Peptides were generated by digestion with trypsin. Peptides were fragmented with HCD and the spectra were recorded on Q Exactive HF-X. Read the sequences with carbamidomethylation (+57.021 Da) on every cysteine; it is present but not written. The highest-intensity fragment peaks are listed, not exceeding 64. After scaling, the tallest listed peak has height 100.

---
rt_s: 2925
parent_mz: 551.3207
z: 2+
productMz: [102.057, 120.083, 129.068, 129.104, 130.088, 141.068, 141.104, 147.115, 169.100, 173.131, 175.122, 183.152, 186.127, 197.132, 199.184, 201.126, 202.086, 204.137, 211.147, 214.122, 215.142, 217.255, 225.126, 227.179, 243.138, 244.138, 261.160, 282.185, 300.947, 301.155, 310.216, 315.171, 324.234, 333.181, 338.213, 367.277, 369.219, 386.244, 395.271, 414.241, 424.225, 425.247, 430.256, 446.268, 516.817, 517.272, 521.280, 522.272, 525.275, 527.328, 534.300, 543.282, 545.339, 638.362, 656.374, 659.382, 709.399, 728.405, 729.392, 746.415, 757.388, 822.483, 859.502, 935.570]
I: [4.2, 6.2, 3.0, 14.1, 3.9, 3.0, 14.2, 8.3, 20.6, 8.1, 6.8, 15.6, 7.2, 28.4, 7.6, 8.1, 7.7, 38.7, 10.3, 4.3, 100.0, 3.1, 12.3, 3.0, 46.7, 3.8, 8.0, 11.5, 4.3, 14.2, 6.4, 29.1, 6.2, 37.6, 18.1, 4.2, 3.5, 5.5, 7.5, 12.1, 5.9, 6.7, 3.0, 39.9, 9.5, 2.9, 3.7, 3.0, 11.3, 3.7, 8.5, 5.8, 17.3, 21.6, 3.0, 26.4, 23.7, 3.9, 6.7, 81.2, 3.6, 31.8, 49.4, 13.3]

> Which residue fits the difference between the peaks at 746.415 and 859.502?
The difference is 113.087, which corresponds to leucine or isoleucine (L/I), residue mass 113.084.

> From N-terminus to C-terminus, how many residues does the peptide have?
10 residues long.

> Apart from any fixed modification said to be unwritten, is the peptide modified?
No.

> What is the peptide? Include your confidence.
ELLSNVIEGK (very strong)

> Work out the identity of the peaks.
215.142 [a2]; 746.415 [y7]; 859.502 [y8]; 243.138 [b2]; 446.268 [y4]; 204.137 [y2]; 333.181 [y3]; 315.171 [y3-H2O]; 659.382 [y6]; 638.362 [b6-H2O]; 338.213 [b3-H2O]; 545.339 [y5]; 301.155 [internal SNV]; 129.104 [y1-H2O]; 225.126 [b2-H2O]; 414.241 [internal LSNV]; 147.115 [y1]; 173.131 [internal LS-CO]; 201.126 [internal LS]; 202.086 [internal SN]; 199.184 [internal LL-CO]; 186.127 [y2-H2O]; 729.392 [y7-NH3]; 425.247 [b4-H2O]; 214.122 [internal NV]; 102.057 [a1]; 130.088 [y1-NH3]; 728.405 [y7-H2O]; 527.328 [y5-H2O]; 656.374 [b6]; 227.179 [internal LL]; 430.256 [y8++]

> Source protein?
Fe-S cluster assembly protein SufD (sufD, A0A1D2LDN5, Brochothrix thermosphacta), residues 424 to 433.

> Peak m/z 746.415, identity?
The identity of the m/z 746.415 peak is y7: the last 7 residues (SNVIEGK), charge 1+.